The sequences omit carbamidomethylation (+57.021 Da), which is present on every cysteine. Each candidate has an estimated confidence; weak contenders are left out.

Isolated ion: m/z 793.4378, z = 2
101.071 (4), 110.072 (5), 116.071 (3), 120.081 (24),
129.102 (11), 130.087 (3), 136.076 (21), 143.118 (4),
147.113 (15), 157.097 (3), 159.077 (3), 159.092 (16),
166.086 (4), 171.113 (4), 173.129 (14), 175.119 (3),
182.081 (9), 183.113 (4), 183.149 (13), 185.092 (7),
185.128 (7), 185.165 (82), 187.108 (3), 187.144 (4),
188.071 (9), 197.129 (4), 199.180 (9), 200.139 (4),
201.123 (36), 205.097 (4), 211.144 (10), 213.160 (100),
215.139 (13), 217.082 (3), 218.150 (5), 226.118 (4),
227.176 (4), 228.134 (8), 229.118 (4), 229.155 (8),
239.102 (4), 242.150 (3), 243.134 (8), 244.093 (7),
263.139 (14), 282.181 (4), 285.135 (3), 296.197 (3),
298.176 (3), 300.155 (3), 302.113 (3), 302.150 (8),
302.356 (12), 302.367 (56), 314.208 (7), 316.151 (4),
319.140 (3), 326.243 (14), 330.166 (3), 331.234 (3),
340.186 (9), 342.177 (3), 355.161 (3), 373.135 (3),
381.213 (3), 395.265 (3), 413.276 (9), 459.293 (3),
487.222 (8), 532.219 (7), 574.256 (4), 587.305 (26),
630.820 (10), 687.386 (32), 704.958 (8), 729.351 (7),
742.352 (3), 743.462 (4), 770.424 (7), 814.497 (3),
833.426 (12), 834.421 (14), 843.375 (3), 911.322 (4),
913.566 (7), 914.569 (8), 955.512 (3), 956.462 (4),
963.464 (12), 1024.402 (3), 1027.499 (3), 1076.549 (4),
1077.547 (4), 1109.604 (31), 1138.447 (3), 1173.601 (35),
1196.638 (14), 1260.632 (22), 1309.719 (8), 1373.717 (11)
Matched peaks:
213.160: b2+
185.165: a2+
201.123: y2-NH3+
1173.601: y10+
687.386: y6+
1109.604: y10-CH4SO+
587.305: y10++
1260.632: y11+
147.113: y1+
834.421: y7+
326.243: b3+
1196.638: y11-CH4SO+
215.139: internal LE-CO
183.149: internal PL-CO
963.464: y8+
129.102: y1-H2O+
1373.717: y12+
630.820: y11++
211.144: internal PL
199.180: internal II-CO
340.186: internal PLE
413.276: b4+
487.222: internal PLEM[Oxidation]
243.134: internal LE
1309.719: y12-CH4SO+
185.128: internal LA
314.208: y3-NH3+
770.424: y7-CH4SO+
185.092: internal SP
218.150: y2+
227.176: internal II
1077.547: y9+ M+1
200.139: y2-H2O+
1076.549: y9+
101.071: imm(Q)
459.293: y4+
157.097: internal SP-CO
242.150: internal QL
331.234: y3+
298.176: internal ISP
130.087: y1-NH3+
395.265: b4-H2O+
Leading candidate: VIISPLEM[Oxidation]PMQLAK [very high]
Modified residues: oxidation on M8
Molecular formula: C71H124N16O20S2
Explained intensity: 62%
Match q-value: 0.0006
Precursor neutral mass: 1584.861 Da

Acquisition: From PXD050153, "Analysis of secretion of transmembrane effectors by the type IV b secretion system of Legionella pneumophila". The sample under study is from Legionella pneumophila. Cleavage enzyme: trypsin. Tandem mass spectra were obtained on Q Exactive by means of HCD fragmentation.